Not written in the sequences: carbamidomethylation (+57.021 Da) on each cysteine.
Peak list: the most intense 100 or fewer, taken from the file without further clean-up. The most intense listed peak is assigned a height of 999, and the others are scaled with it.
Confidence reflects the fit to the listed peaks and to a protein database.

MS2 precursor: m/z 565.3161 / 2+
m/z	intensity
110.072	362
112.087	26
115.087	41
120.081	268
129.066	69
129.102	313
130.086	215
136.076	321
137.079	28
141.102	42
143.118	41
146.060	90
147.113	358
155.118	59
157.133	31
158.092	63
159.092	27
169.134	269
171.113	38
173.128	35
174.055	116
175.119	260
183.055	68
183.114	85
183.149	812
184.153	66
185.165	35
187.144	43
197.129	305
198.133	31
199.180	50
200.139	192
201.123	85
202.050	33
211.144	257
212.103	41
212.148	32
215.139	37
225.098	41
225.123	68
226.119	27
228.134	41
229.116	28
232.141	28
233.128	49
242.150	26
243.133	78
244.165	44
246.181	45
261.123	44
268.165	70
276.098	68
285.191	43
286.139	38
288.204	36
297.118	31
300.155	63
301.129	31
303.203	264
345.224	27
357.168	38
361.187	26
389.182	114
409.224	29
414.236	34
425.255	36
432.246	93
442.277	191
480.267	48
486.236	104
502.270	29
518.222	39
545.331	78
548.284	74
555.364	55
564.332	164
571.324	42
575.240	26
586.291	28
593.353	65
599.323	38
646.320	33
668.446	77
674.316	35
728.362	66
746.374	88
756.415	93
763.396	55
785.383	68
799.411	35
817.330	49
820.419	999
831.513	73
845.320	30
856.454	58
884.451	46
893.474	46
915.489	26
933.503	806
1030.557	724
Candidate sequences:
#1 VPLGW[Dioxidation]LEGVK | high, 90%
Monoisotopic mass: 1128.6179 Da | Intensity explained: 62% | Backbone bonds with an ion: 9 of 9 | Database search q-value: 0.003 | Precursor neutral mass: 1128.618 Da
Annotation: 129.10 is y1-H2O, 130.09 is y1-NH3, 143.12 is int. LG-CO, 147.11 is y1, 159.09 is immonium W, 169.13 is a2, 171.11 is int. LG, 183.15 is int. PL-CO, 184.15 is int. PL-CO 13C, 197.13 is b2, 198.13 is b2 13C, 211.14 is int. PL, 212.15 is int. PL 13C, 215.14 is int. LE-CO, 225.12 is int. LE-H2O, 243.13 is int. LE, 246.18 is y2, 268.17 is int. PLG, 276.10 is int. GW[Dioxidation], 285.19 is y3-H2O, 286.14 is int. EGV, 300.16 is int. LEG, 303.20 is y3, 389.18 is int. LGW[Dioxidation], 414.24 is y4-H2O, 432.25 is y4, 486.24 is int. PLGW[Dioxidation], 502.27 is int. LGW[Dioxidation]L, 518.22 is int. GW[Dioxidation]LE, 545.33 is y5, 728.36 is int. PLGW[Dioxidation]LE, 746.37 is y6-NH3, 763.40 is y6, 820.42 is y7, 856.45 is a8, 884.45 is b8, 915.49 is y8-H2O, 933.50 is y8, 1030.56 is y9

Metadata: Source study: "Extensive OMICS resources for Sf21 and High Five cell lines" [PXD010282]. The study's record names Spodoptera frugiperda and Trichoplusia ni. Recorded for this sample: strain: Sf21; material: cells; extract: tryptic peptides, high pH reversed-phase prefractionated; method: MaxQuant Andromeda peak list, HCD FTMS. Enzyme: trypsin. Note that fragments of known charge are reported as if singly charged.